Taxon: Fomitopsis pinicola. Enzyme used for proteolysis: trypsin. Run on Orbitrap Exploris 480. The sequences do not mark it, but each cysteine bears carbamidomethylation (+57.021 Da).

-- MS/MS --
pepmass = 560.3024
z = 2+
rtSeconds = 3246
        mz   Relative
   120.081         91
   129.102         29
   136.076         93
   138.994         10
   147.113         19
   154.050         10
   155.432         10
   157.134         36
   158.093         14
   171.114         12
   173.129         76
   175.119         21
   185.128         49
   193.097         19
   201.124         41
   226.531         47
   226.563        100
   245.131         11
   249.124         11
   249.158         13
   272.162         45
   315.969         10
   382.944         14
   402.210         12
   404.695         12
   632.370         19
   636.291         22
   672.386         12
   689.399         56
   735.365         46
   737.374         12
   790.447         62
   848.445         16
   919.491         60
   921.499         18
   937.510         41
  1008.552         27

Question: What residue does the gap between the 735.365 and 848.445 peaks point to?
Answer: The gap is 113.080, which matches leucine or isoleucine (L/I), residue mass 113.084.

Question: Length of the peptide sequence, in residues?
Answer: It contains 10 residues.

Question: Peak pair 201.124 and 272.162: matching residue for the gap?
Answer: It works out to 71.038, which fits alanine (A) (residue mass 71.037).

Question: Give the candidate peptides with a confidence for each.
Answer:
- TVAIVGCPFR: 99%

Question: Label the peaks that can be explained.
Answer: {"immonium F": 120.081, "a2": 173.129, "y8": 919.491, "y6": 735.365, "b3": 272.162, "b2": 201.124, "y5": 636.291, "y1": 175.119, "y7": 848.445, "y1-NH3": 158.093, "y3-NH3": 402.210}

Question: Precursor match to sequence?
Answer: The m/z should be 560.3026 in theory, so the error is -0.4 ppm.

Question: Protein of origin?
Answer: Arginase (DAEQUDRAFT_676706, A0A165MCI4, Daedalea quercina), residues 18 to 27 (not unique: other genes encoding it, 1).

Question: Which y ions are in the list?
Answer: y1, y5, y6, y7 and y8.